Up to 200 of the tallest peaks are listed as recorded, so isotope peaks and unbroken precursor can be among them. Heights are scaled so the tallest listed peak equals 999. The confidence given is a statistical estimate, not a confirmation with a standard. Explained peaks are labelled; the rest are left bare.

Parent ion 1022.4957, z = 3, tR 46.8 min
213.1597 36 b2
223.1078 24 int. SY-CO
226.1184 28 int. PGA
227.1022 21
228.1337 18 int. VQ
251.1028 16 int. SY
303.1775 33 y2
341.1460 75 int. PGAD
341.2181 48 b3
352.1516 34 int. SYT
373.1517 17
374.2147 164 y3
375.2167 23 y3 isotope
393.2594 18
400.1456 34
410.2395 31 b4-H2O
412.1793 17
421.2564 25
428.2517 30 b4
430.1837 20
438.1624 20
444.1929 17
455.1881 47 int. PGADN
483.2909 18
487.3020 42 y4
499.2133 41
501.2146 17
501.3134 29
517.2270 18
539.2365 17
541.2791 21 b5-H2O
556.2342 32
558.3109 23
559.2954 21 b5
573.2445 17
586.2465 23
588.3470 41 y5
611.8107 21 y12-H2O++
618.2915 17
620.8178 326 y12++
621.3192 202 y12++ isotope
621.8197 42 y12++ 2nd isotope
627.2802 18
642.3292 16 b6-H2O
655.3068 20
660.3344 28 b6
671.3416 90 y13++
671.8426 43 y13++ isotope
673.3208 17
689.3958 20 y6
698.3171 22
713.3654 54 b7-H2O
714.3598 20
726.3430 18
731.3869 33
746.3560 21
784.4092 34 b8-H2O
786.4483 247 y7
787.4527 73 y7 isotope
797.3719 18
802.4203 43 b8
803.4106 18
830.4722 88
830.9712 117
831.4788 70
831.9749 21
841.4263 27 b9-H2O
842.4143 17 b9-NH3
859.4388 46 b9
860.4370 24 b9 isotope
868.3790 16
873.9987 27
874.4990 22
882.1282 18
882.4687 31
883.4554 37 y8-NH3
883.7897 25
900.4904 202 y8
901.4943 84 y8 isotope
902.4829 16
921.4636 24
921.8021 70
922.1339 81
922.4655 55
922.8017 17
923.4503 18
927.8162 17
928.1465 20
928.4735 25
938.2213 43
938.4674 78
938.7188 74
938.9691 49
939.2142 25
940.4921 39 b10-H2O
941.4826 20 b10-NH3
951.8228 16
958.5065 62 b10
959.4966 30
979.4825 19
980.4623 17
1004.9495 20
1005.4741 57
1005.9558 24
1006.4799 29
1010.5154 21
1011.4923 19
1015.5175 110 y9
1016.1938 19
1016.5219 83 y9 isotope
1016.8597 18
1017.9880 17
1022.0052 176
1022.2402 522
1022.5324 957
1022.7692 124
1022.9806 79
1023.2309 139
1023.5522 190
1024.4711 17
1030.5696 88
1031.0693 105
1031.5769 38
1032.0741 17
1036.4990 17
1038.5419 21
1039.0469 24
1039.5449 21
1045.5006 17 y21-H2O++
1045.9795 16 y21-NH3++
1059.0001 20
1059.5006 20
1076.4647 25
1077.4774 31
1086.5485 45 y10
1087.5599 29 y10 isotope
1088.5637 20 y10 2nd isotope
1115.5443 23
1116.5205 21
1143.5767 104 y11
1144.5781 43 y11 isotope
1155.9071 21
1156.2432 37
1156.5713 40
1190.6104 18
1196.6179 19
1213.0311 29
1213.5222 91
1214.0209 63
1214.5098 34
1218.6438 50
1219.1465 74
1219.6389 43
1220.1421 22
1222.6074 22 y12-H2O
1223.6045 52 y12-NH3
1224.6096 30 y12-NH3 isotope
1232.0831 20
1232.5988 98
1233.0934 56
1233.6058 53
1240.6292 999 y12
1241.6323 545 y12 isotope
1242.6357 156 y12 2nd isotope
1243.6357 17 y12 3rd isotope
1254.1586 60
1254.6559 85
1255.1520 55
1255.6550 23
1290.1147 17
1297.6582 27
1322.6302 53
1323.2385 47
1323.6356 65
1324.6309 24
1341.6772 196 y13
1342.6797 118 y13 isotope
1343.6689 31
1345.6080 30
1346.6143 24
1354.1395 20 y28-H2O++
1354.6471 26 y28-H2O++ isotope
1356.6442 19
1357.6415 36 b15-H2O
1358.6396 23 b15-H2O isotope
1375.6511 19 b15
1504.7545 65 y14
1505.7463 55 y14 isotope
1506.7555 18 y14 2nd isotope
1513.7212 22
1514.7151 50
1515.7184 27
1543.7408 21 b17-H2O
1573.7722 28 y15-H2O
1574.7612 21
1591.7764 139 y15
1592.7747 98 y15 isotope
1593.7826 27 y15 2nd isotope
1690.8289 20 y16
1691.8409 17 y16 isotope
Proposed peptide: LVQSMTAAGVSDGGTVSYTPGADNPTTIAQR (99%)
Modifications: none | Calculated mass: 3064.4771 Da | Intensity explained: 48% | Cleavages seen: 23 of 30 | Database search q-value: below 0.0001 | Source protein: Leucine-binding protein domain-containing protein (FRAAL3800, Q0RJ69) | Position in protein: 196-226 | Species: Frankia alni | Precursor neutral mass: 3064.465 Da

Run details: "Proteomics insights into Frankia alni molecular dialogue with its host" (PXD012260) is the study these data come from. The material is from Frankia alni ACN14a. Conditions of this sample: strain: ACN14a. Enzyme: trypsin. For these measurements the instrument was Q Exactive.